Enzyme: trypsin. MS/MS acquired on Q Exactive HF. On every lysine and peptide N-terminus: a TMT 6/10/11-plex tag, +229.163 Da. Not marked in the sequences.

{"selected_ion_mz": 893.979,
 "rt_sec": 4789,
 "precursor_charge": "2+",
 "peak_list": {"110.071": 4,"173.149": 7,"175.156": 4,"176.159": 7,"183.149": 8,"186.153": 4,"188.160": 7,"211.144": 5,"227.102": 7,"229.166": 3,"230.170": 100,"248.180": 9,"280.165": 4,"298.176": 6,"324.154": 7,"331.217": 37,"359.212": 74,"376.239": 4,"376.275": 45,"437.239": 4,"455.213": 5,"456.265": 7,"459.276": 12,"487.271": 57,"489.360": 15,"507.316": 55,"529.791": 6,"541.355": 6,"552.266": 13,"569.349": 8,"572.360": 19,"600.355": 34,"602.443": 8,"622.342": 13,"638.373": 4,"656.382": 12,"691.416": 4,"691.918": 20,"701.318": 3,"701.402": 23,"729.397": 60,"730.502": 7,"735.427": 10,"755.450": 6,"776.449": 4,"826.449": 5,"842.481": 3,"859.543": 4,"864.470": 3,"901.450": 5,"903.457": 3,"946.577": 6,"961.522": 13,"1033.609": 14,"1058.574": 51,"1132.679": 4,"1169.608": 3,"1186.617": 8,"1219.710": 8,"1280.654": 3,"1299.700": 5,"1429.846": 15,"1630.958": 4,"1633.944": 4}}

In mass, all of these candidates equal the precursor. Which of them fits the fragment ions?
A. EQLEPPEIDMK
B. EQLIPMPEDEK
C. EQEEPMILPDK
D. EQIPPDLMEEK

Select A (EQLEPPEIDMK). Matches among the b and y ions: 14 for A, 4 for B, 3 for C and 4 for D.

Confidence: 99%
Annotated peaks:
227.102,internal EP
230.170,whole tag
324.154,internal EPP
331.217,a1
359.212,b1
376.275,y1
437.239,internal LEPP
455.213,internal PEID
459.276,a2
487.271,b2
507.316,y2
529.791,y7^2
552.266,internal PPEID
572.360,a3
600.355,b3
622.342,y3
701.402,a4
729.397,b4
735.427,y4
826.449,b5
864.470,y5
961.522,y6
1058.574,y7
1169.608,y8-H2O
1280.654,b9